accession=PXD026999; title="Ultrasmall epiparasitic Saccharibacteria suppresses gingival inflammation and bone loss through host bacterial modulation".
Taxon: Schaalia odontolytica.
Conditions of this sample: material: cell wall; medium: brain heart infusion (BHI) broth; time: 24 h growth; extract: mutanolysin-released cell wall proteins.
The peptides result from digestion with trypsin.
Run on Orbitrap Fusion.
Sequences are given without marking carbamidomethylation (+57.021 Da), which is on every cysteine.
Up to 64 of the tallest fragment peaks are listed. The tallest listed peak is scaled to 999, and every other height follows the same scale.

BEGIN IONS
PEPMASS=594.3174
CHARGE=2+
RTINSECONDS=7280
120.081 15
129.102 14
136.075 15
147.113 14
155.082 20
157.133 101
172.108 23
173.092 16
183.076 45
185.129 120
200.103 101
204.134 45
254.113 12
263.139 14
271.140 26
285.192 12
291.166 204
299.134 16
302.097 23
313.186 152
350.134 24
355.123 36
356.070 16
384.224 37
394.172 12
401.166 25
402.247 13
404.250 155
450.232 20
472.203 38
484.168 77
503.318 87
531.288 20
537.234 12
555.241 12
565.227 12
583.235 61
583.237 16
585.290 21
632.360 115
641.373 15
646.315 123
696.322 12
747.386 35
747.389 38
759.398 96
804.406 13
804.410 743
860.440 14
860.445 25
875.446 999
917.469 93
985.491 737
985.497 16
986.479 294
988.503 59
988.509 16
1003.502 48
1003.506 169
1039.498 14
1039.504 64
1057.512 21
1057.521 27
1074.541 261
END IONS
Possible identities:
#1 IAQAGDEVISGK (prob. 99%)
Precursor mass error: +0.7 ppm
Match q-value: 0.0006
Observed mass: 1186.620 Da
Specificity: one end was not made by the enzyme
Fragment annotation:
y1 147.11
y2 204.13
y3 291.17
y4 404.25
y5 503.32
y6 632.36
y7 747.39
y8 804.41
y9 875.45
y10 1003.51
y11 1074.54
b2 185.13
b3 313.19
b4 384.22
y1-18 129.10
y10-18 985.50
y10-17 986.48
y11-17 1057.51
a2 157.13
a3 285.19
internal-AQ-28 172.11
internal-AQ 200.10
internal-AQA 271.14
internal-GDE 302.10
internal-GDEV 401.17